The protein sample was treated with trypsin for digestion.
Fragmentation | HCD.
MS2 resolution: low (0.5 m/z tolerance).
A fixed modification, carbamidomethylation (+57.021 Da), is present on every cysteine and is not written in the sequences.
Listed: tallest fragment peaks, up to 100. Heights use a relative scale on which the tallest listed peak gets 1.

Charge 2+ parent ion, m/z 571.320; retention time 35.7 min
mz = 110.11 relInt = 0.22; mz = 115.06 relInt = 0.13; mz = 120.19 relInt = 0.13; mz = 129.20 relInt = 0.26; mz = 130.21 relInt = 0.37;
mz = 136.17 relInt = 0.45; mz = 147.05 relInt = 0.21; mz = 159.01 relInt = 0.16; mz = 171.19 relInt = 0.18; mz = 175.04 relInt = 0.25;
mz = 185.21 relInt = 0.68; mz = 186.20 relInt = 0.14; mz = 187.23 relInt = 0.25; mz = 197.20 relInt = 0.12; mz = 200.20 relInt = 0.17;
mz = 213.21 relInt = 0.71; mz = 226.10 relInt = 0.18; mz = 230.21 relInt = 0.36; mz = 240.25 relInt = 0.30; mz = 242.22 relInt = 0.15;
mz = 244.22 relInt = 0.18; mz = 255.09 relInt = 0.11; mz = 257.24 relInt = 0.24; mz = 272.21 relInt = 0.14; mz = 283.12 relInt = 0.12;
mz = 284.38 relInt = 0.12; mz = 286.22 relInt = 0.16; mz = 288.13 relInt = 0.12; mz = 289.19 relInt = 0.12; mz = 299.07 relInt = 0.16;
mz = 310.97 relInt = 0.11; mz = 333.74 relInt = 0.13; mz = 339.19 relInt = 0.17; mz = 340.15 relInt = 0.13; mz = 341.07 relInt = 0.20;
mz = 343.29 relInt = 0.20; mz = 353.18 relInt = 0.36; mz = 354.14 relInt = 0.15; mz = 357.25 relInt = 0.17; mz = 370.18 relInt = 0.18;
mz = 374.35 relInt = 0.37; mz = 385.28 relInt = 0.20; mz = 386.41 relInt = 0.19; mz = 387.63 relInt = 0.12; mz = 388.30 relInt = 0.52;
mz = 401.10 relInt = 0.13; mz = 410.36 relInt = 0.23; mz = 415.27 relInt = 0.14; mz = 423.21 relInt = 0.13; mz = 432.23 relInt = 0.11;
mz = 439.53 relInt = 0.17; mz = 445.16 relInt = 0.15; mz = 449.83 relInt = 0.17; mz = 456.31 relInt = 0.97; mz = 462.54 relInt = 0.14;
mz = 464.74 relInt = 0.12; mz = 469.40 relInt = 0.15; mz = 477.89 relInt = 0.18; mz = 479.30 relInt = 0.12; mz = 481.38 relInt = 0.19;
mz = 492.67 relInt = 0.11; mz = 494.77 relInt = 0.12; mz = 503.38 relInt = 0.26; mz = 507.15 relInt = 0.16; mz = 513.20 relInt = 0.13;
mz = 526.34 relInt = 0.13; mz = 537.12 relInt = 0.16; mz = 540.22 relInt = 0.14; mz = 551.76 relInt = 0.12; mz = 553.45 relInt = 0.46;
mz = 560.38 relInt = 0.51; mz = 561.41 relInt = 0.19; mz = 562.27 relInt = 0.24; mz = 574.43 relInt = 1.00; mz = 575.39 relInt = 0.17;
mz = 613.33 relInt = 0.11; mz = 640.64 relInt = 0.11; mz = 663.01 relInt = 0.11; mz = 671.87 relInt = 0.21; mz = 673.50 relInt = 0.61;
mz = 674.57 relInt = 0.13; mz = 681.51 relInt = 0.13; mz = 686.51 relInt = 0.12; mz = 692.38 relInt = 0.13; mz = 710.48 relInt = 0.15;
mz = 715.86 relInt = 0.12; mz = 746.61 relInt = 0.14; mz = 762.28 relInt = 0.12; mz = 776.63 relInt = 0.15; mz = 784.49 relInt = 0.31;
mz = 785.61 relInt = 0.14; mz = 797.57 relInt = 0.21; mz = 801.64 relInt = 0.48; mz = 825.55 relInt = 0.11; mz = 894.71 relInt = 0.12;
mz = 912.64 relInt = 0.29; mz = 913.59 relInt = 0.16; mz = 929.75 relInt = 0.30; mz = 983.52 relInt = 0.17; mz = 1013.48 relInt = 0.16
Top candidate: VIQQVADVNR 99%
Modified residues: none | Formula: C48H84N16O16 | Explained intensity: 25% | Bonds covered: 8 of 9 | Protein match: Iron ABC transporter, periplasmic substrate-binding protein (DR_B0125, Q9RZK2) | Residues: 177-186 | Organism: Deinococcus radiodurans | Residues the ladder does not order: V1-I2
Marked peaks:
- y5, 574.43
- b2, 213.21
- a2, 185.21
- y6, 673.50
- y3, 388.30
- y7, 801.64
- y8, 929.75
- y4, 503.38
- y1, 175.04
- y5 M+1, 575.39
- b4, 469.40
- y6 M+1, 674.57
- y2, 289.19